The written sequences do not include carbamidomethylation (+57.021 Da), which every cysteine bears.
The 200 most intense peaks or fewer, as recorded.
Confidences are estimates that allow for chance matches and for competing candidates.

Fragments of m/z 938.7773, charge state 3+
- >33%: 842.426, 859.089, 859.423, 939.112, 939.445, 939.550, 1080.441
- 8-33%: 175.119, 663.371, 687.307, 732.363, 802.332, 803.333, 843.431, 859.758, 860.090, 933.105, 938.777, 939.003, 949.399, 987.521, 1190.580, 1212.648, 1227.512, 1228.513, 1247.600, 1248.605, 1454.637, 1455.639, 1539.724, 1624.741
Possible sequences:
  RGTENEDFMFLNLGPNHPSAHGAFR (0.90)
Molecular formula: C123H180N38O37S; Calculated monoisotopic mass: 2813.3092 Da; Matched intensity: 66%; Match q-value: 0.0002; Source protein: NADH-quinone oxidoreductase subunit C/D (nuoC, Q8XCW9)
Peak labels:
175.119 → y1
842.426 → y8
1190.580 → y11
1247.600 → y12
687.307 → b6
802.332 → b7
949.399 → b8
1080.441 → b9
1227.512 → b10
1454.637 → b12
1624.741 → b14
933.105 → parent-17^3
938.777 → parent^3
803.333 → b7 13C
843.431 → y8 13C
939.112 → parent^3 13C
939.445 → parent^3 13C2
1228.513 → b10 13C
1248.605 → y12 13C
1455.639 → b12 13C

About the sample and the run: Source species: Escherichia coli. The study develops and validates false-discovery-rate estimation for protein-protein interactions identified by crosslinking mass spectrometry in E. coli. In this dataset, complexes affinity-purified from E. coli K12 strains with endogenously SPA-tagged RpoB, NusG or YacL were crosslinked with the photoactivatable crosslinker sulfo-SDA. Crosslinked peptides were separated by size exclusion and acquired per fraction in duplicate injections to map the binding site of YacL on RNA polymerase. The sample: run type: fraction series; strain: K12; material: affinity pull-down eluate from cell lysate; genotype: SPA-tagged nusG; treatment: anti-FLAG pull-down, bait NusG; extract: sulfo-SDA crosslinked tryptic peptides, peptide size exclusion fraction; fraction: SEC fraction 08. The proteins underwent trypsin digestion. The peptides were measured on Orbitrap Fusion Lumos.